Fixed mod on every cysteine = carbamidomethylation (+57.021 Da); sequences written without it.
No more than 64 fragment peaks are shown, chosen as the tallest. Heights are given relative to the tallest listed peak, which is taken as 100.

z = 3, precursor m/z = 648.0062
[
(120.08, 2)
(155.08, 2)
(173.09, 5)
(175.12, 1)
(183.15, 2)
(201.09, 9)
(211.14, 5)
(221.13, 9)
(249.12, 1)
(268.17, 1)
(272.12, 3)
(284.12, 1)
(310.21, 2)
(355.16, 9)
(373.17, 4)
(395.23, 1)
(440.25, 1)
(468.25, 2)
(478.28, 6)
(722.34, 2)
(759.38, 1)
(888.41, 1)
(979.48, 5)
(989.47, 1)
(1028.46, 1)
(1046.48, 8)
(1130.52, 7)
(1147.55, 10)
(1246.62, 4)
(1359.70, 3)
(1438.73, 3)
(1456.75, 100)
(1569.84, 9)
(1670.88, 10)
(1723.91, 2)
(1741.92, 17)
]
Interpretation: AEATIPLVPGRDEDFVGR
Conf.: high, 99%
Elemental formula: C85H136N24O28
Calculated mass: 1940.9956 Da
Error: +0.6 ppm
Explained intensity: 87%
Bond coverage: 10 of 17
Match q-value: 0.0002
Measured neutral mass: 1940.997 Da
Peak identities: 120.08 F immonium, 155.08 int(PG), 173.09 a2, 175.12 y1, 183.15 int(IP-CO), 201.09 b2, 211.14 int(IP), 272.12 b3, 310.21 int(PLV), 355.16 b4-H2O, 373.17 b4, 468.25 b5-H2O, 478.28 y4, 722.34 y6, 1130.52 y10-NH3, 1147.55 y10, 1246.62 y11, 1359.70 y12, 1438.73 y13-H2O, 1456.75 y13, 1569.84 y14, 1670.88 y15, 1723.91 y16-H2O, 1741.92 y16

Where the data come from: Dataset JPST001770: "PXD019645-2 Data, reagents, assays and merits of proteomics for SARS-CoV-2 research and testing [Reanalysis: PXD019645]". Protease: trypsin. Mass spectrometer: Orbitrap Fusion Lumos.